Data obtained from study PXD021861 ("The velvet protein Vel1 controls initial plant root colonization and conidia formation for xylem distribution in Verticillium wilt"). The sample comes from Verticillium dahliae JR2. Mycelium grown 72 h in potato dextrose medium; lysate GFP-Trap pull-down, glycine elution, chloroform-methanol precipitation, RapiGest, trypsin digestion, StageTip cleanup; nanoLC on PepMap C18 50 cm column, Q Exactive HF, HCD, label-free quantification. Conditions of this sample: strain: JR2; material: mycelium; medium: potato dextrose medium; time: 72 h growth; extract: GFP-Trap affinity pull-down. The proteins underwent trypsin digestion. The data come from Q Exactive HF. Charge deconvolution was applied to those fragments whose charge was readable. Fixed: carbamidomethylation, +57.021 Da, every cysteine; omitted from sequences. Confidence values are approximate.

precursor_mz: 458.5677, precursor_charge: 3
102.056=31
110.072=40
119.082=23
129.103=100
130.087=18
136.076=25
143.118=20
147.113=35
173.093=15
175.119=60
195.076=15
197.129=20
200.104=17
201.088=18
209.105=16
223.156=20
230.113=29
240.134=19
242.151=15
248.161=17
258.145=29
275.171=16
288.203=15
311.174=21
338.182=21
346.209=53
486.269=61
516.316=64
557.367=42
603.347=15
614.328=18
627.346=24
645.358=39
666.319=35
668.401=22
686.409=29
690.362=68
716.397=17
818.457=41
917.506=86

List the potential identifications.
EKAEEAAEGIAQK (99%)

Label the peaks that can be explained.
147.113 y1, 275.171 y2, 346.209 y3, 516.316 y5, 645.358 y6, 716.397 y7, 258.145 b2, 129.103 y1-H2O, 130.087 y1-NH3, 627.346 y6-H2O, 240.134 b2-H2O, 311.174 b3-H2O, 102.056 a1, 242.151 int GIA

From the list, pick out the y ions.
y1, y2, y3, y5, y6 and y7.

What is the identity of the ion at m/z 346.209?
m/z: 346.209 | Ion: y3 | Description: the last 3 residues (AQK), charge 1+

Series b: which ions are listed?
b2.

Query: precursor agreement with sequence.
The calculated m/z is 458.5684, so the error is -1.6 ppm.